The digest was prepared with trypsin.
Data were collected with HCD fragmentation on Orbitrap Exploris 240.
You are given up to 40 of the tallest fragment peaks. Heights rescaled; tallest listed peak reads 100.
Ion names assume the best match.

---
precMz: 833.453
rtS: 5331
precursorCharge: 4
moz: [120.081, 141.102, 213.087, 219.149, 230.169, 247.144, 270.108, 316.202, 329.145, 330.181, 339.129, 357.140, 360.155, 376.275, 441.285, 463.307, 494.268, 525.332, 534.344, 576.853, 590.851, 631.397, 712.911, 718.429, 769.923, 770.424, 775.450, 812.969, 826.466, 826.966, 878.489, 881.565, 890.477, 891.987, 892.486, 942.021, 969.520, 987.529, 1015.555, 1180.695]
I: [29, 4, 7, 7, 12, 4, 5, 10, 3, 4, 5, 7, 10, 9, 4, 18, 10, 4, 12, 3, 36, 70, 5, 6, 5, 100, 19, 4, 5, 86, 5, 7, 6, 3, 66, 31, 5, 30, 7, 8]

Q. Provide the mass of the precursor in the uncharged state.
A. 3329.783 Da, found by subtracting 1.00728 from the m/z and multiplying the difference by 4.

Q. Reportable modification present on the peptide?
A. The answer is yes: a TMT 6/10/11-plex tag on the N-terminus, a TMT 6/10/11-plex tag on K3 and a TMT 6/10/11-plex tag on K24.

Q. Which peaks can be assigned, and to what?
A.
- 376.275: y(1) +K(tmt)
- 463.307: y(2) +S
- 534.344: y(3) +A
- 631.397: y(4) +P
- 316.202: y(4)++
- 718.429: y(5) +S
- 775.450: y(6) +G
- 890.477: y(7) +D
- 987.529: y(8) +P
- 494.268: y(8)++
- 881.565: b(3) +(tmt)-FFK(tmt)
- 441.285: b(3)++
- 525.332: b(5)++ +PA
- 1180.695: b(6) +M
- 590.851: b(6)++
- 712.911: b(8)++ +PF
- 770.424: b(9)++ +D
- 826.966: b(10)++ +L
- 892.486: b(11)++ +M
- 942.021: b(12)++ +V
- 1015.555: b(13)++ +F
- 969.520: y(8)-H2O
- 213.087: internal PD
- 219.149: internal VF-CO
- 247.144: internal VF
- 270.108: internal PDG
- 357.140: internal PDGS
- 360.155: internal PFD
- 120.081: imm. F
- 230.169: cleaved tag

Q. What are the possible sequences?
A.
1. (tmt)-FFK(tmt)PAMPFDLMVFVTNPDGSPASK(tmt), 0.99

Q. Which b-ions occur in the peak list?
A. b3, b5, b6, b8, b9, b10, b11, b12 and b13.

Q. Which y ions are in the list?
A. y1, y2, y3, y4, y5, y6, y7 and y8.